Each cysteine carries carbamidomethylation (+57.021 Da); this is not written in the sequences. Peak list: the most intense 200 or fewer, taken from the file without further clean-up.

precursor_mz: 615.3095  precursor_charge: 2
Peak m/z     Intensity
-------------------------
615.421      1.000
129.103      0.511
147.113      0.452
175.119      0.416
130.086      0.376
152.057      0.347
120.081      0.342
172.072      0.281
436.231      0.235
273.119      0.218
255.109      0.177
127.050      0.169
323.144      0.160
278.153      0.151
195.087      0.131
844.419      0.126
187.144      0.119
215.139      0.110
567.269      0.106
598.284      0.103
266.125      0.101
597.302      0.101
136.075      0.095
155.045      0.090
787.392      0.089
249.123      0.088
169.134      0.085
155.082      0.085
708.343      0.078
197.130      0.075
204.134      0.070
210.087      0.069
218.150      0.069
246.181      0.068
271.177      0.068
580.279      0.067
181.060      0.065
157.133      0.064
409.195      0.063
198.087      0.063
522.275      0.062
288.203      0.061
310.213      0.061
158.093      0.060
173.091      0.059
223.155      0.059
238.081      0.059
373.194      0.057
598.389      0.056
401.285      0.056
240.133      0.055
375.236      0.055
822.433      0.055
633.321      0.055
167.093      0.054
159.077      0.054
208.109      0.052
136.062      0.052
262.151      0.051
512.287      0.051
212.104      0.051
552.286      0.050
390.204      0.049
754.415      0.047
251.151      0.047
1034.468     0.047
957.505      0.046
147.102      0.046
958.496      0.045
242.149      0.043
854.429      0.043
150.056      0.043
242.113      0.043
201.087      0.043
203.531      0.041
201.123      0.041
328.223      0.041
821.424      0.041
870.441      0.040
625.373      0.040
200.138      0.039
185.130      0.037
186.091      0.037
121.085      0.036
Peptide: GNTLGHQLMMK
Confidence in the match: 0.99
Molecular formula: C51H88N16O15S2
Monoisotopic mass: 1228.6056 Da
Precursor error: -1.0 ppm
Share of listed intensity explained: 37%
Protein match: Acyl-CoA synthetase/acetyltransferase (PMI0398, B4EUX9)
Measured neutral mass: 1228.604 Da
Matched peaks: 129.103 = y1-H2O; 147.113 = y1; 130.086 = y1-NH3; 172.072 = b2; 436.231 = int. LGHQ; 273.119 = b3; 255.109 = b3-H2O; 323.144 = int. GHQ; 278.153 = y2; 844.419 = y7; 155.045 = b2-NH3; 787.392 = y6; 708.343 = b7; 580.279 = b6; 409.195 = y3; 522.275 = y4; 373.194 = int. QLM; 633.321 = y5-NH3; 552.286 = a6; 957.505 = y8; 821.424 = b8

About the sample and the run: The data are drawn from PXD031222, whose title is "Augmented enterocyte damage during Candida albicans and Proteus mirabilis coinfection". The study's record names Candida albicans and Proteus mirabilis HI4320. enzyme=trypsin. The data come from Q Exactive HF.